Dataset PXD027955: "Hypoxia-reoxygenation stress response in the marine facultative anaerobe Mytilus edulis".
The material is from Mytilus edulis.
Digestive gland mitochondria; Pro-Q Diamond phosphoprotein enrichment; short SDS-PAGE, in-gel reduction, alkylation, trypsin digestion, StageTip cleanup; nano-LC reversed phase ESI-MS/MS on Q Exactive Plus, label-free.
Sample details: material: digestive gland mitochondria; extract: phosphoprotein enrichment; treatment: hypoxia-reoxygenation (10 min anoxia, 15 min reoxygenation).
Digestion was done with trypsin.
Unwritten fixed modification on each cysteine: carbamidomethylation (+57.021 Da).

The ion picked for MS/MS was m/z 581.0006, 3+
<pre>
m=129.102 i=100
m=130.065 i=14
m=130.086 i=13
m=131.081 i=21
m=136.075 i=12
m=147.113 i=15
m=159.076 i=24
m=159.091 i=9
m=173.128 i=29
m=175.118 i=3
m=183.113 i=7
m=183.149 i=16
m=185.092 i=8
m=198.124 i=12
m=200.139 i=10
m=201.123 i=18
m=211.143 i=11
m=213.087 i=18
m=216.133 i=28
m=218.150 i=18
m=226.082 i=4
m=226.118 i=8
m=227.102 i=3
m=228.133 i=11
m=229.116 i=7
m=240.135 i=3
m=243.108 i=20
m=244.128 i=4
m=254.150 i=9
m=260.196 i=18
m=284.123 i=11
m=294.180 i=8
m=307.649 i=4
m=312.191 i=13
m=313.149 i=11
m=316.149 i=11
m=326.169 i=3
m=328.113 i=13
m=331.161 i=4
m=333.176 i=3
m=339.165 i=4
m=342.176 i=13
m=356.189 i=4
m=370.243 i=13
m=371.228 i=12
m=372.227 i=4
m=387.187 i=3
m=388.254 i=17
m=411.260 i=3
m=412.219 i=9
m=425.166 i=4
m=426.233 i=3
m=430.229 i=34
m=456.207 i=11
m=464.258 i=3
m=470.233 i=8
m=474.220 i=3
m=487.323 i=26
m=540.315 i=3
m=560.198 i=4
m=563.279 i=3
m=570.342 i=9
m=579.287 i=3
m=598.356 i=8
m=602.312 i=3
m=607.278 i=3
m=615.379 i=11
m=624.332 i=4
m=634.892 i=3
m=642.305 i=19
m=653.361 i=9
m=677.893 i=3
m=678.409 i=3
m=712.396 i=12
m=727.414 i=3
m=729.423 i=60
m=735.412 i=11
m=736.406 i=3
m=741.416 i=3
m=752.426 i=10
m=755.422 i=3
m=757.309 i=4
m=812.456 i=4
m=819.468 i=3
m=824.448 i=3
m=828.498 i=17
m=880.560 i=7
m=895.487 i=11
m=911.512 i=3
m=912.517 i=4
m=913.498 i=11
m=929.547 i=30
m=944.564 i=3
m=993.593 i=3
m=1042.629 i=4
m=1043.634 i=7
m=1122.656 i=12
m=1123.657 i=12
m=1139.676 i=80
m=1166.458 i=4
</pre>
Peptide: ASLDSKPITVNQVQLK
Estimated probability: 99%
Modified residues: none | Elemental formula: C76H133N21O25 | Calculated monoisotopic mass: 1739.9781 Da | Mass error: +1.0 ppm | Intensity explained: 73% | Backbone bonds with an ion: 14 of 15 | Observed mass: 1739.980 Da | Residues the ladder does not order: A1-S2
Identified fragments: y1-H2O (129.102) | y1-NH3 (130.086) | a2 (131.081) | y1 (147.113) | b2 (159.076) | internal-SL-CO (173.128) | internal-SL-H2O (183.113) | internal-PI-CO (183.149) | internal-SK-H2O (198.124) | internal-QV-CO (200.139) | internal-SL (201.123) | internal-PI (211.143) | internal-SK (216.133) | internal-QV (228.133) | internal-LD (229.116) | internal-NQ (243.108) | b3-H2O (254.150) | y2 (260.196) | internal-PIT-H2O (294.180) | internal-PIT (312.191) | internal-DSK-H2O (313.149) | internal-SLD (316.149) | internal-DSK (331.161) | internal-VNQ (342.176) | y3-H2O (370.243) | y3-NH3 (371.228) | b4 (387.187) | y3 (388.254) | internal-PITV (411.260) | b5-H2O (456.207) | internal-NQVQ (470.233) | b5 (474.220) | y4 (487.323) | y10^2+ (570.342) | y5-NH3 (598.356) | b6 (602.312) | y5 (615.379) | internal-PITVNQ (653.361) | y6-NH3 (712.396) | y6 (729.423) | y13^2+ (735.412) | b8 (812.456) | y7 (828.498) | b9-H2O (895.487) | y8-NH3 (912.517) | b9 (913.498) | y8 (929.547) | y9 (1042.629) | y10-NH3 (1122.656) | y10-NH3 isotope (1123.657) | y10 (1139.676)